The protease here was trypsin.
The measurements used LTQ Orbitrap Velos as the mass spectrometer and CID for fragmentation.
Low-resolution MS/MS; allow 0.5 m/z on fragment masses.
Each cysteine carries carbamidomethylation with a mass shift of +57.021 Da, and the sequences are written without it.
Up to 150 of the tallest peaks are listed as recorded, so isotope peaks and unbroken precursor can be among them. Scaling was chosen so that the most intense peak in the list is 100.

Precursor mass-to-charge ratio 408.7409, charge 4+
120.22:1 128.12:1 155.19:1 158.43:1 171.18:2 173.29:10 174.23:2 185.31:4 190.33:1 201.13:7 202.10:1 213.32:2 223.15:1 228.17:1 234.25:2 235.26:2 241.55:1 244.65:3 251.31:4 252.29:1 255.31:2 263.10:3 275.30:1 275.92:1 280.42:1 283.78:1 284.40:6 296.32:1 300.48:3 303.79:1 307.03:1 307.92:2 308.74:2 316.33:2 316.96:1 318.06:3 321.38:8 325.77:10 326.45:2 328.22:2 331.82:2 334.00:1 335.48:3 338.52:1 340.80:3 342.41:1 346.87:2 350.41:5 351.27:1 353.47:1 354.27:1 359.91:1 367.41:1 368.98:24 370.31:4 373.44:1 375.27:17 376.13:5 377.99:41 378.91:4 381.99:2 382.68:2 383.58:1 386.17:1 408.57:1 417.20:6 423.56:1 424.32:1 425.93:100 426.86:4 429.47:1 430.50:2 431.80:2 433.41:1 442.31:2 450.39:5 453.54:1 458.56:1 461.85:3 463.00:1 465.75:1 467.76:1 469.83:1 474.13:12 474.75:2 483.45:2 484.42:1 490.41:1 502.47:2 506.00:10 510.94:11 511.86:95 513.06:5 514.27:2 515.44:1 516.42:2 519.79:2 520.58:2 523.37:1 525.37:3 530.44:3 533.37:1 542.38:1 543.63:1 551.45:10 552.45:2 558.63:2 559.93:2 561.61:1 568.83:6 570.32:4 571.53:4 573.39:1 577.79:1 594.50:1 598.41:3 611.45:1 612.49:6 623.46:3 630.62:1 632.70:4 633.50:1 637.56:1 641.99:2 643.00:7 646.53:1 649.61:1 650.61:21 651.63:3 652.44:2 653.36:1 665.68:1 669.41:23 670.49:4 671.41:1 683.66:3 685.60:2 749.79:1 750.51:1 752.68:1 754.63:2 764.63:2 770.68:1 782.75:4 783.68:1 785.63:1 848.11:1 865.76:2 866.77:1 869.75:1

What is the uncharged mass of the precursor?
Evaluating 4 × (m/z − 1.00728) gives 1630.934 Da.

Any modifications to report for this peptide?
Yes, this peptide has a heavy SILAC label on K13 and a heavy SILAC label on R14.

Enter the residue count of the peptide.
Its length is 14 residues.

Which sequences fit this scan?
{"VLHFDGITVVTEK[Label:13C(6)15N(2)]R[Label:13C(6)15N(4)]": 0.99}

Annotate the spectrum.
- 213.32: b2
- 321.38: y2
- 325.77: y5++
- 350.41: b3
- 351.27: b3 13C
- 375.27: y6++
- 425.93: y7++
- 450.39: y3
- 474.13: y12+++ or y8-NH3++
- 510.94: y9++
- 511.86: y13+++
- 551.45: y4
- 552.45: y4 13C
- 612.49: b5
- 641.99: y11++
- 650.61: y5
- 651.63: y5 13C
- 669.41: b6
- 670.49: b6 13C